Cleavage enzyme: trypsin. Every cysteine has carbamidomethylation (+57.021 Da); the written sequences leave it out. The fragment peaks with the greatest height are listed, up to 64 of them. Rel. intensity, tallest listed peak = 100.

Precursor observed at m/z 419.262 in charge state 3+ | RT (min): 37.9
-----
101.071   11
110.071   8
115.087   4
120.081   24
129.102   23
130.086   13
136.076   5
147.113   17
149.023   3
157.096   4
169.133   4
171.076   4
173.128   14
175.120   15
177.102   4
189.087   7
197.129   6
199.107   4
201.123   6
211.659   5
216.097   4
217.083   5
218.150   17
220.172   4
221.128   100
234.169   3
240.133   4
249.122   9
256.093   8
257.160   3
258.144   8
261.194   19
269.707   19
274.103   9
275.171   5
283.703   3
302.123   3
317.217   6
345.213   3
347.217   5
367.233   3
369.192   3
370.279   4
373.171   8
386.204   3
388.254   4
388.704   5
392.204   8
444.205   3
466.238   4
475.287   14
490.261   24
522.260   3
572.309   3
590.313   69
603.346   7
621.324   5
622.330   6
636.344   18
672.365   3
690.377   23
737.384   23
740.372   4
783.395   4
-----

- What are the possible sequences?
  1. KKLPVSLSQQK [near certain]

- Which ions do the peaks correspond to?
  101.071 (immonium Q); 129.102 (b2 2+); 130.086 (y1-NH3); 147.113 (y1); 234.169 (b4 2+); 257.160 (y2-H2O); 258.144 (y2-NH3); 275.171 (y2); 283.703 (b5 2+); 370.279 (b3); 386.204 (y3-NH3); 490.261 (y4); 603.346 (y5); 672.365 (y6-H2O); 690.377 (y6)
Further peaks fit a co-eluting peptide: TFDSAVAK, 2+, precursor 419.72. Ions: 218.150 (y2); 249.122 (b2); 317.217 (y3); 388.254 (y4); 475.287 (y5); 590.313 (y6); 737.384 (y7)